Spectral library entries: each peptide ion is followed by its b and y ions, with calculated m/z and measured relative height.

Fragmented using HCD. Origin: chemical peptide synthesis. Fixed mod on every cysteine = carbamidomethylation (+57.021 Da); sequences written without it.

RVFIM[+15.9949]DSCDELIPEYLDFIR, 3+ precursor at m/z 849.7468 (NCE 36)
'175.119','9'[y1]  '256.177','1'[b2]  '288.203','1'[y2]  '403.245','3'[b3]  '433.215','3'[b7++]  '435.271','18'[y3]
'516.329','10'[b4]  '526.774','13'[y8++]  '550.298','5'[y4]  '570.744','1'[b9++]  '635.266','1'[b10++]  '663.382','13'[y5]
'778.392','6'[b6]  '826.446','22'[y6]  '865.424','7'[b7]  '955.488','12'[y7]  '1025.454','5'[b8]  '1052.541','100'[y8]
'1140.481','12'[b9]  '1165.625','7'[y9]  '1269.524','25'[b10]  '1278.709','1'[y10]  '1382.608','12'[b11]  '1495.692','4'[b12]

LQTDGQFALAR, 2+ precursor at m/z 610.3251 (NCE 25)
'175.119','3'[y1]  '242.150','43'[b2]  '246.156','6'[y2]  '343.198','6'[b3]  '359.240','6'[y3]  '430.277','6'[y4]
'458.225','3'[b4]  '489.754','3'[y9++]  '553.783','7'[y10++]  '577.346','10'[y5]  '705.404','3'[y6]  '762.426','14'[y7]
'877.453','17'[y8]  '978.500','100'[y9]  '1106.559','2'[y10]

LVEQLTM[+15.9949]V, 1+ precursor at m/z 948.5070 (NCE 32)
'213.160','73'[b2]  '265.122','67'[y2]  '342.202','44'[b3]  '366.169','81'[y3]  '470.261','100'[b4]  '479.253','24'[y4]
'583.345','48'[b5]  '607.312','11'[y5]  '684.393','21'[b6]  '736.355','3'[y6]  '831.428','7'[b7]

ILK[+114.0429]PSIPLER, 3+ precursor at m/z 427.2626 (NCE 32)
'175.119','16'[y1]  '227.175','9'[b2]  '257.653','41'[y4++]  '304.162','12'[y2]  '327.203','1'[b5++]  '417.246','29'[y3]
'469.313','15'[b3]  '514.298','100'[y4]  '627.382','2'[y5]  '653.398','7'[b5]  '714.414','2'[y6]  '766.482','2'[b6]
'811.467','7'[y7]

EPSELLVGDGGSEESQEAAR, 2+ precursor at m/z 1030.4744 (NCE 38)
'175.119','24'[y1]  '227.103','2'[b2]  '246.156','7'[y2]  '314.135','30'[b3]  '317.193','21'[y3]  '443.177','11'[b4]
'446.236','9'[y4]  '556.261','18'[b5]  '574.294','2'[y5]  '661.326','31'[y6]  '669.345','13'[b6]  '790.369','16'[y7]
'919.412','7'[y8]  '1006.444','9'[y9]  '1063.465','10'[y10]  '1120.487','86'[y11]  '1235.513','18'[y12]  '1292.535','100'[y13]
'1391.603','44'[y14]  '1504.687','18'[y15]

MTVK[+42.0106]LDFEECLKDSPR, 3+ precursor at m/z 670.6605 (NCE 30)
'175.119','3'[y1]  '233.095','25'[b2]  '272.172','6'[y2]  '332.164','2'[b3]  '359.204','27'[y3]  '438.224','5'[y7++]
'474.231','15'[y4]  '502.269','9'[b4]  '502.745','5'[y8++]  '567.266','8'[y9++]  '602.326','11'[y5]  '640.801','27'[y10++]
'698.314','61'[y11++]  '715.410','6'[y6]  '754.856','100'[y12++]  '839.909','71'[y13++]  '875.440','11'[y7]  '889.443','33'[y14++]
'939.967','13'[y15++]  '1004.483','11'[y8]  '1133.526','8'[y9]  '1280.594','6'[y10]  '1395.621','10'[y11]  '1508.705','6'[y12]

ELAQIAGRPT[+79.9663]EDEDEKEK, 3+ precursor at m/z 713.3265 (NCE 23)
'243.134','13'[b2]  '276.155','1'[y2]  '314.171','6'[b3]  '442.230','10'[b4]  '511.220','2'[y8++]  '555.314','11'[b5]
'626.351','6'[b6]  '650.253','4'[y10++]  '728.304','3'[y11++]  '756.814','41'[y12++]  '792.333','100'[y13++]  '848.875','61'[y14++]
'912.904','22'[y15++]  '948.423','45'[y16++]  '1299.499','2'[y10]

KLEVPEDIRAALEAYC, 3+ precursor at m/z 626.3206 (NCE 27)
'179.048','100'[y1]  '242.186','1'[b2]  '342.112','34'[y2]  '371.229','2'[b3]  '413.149','3'[y3]  '470.297','10'[b4]
'533.771','2'[y9++]  '611.843','3'[b11++]  '668.385','8'[b12++]  '732.906','30'[b13++]  '768.425','95'[b14++]  '811.420','5'[b7]
'849.957','73'[b15++]  '1066.535','7'[y9]  '1535.843','1'[b14]

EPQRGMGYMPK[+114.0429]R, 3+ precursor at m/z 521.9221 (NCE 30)
'175.119','7'[y1]  '257.658','20'[y3++]  '323.179','6'[y4++]  '417.257','1'[y2]  '460.208','1'[b8++]  '514.310','100'[y3]
'605.303','4'[y9++]  '645.350','23'[y4]  '669.332','5'[y10++]  '717.858','3'[y11++]  '756.346','1'[b7]  '808.413','8'[y5]
'865.435','14'[y6]  '919.409','4'[b8]  '1050.450','1'[b9]

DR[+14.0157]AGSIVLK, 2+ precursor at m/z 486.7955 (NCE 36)
'147.113','54'[y1]  '260.197','34'[y2]  '286.151','2'[b2]  '359.265','5'[y3]  '429.282','5'[y8++]  '501.242','24'[b5]
'614.326','100'[b6]  '713.394','90'[b7]  '826.478','18'[b8]

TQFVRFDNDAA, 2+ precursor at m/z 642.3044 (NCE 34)
'161.092','15'[y2]  '230.114','100'[b2]  '377.182','15'[b3]  '562.262','5'[b9++]  '632.352','7'[b5]  '808.358','10'[y7]
'907.427','13'[y8]  '1008.490','6'[b8]  '1054.495','52'[y9]  '1123.517','27'[b9]

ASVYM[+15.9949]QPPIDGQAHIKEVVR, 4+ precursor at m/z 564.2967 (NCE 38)
'159.076','20'[b2]  '175.119','44'[y1]  '258.145','11'[b3]  '274.187','9'[y2]  '373.256','20'[y3]  '421.208','13'[b4]
'440.772','24'[y7++]  '476.290','16'[y8++]  '487.944','11'[y13+++]  '502.298','28'[y4]  '520.295','14'[y14+++]  '568.244','8'[b5]
'568.830','64'[y10++]  '626.344','89'[y11++]  '630.393','73'[y5]  '682.886','35'[y12++]  '696.302','16'[b6]  '731.412','100'[y13++]
'743.477','58'[y6]  '779.939','75'[y14++]  '793.355','2'[b7]  '880.536','54'[y7]  '951.573','40'[y8]  '1079.632','8'[y9]
'1136.653','25'[y10]  '1251.680','21'[y11]  '1364.765','4'[y12]  '1461.817','3'[y13]

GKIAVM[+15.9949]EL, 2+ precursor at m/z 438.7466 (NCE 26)
'132.102','84'[y1]  '186.124','68'[b2]  '261.145','22'[y2]  '299.208','27'[b3]  '308.678','38'[b6++]  '370.245','61'[b4]
'373.199','17'[b7++]  '408.180','100'[y3]  '469.313','92'[b5]  '507.248','25'[y4]  '578.285','6'[y5]  '616.349','49'[b6]
'691.370','10'[y6]  '745.391','82'[b7]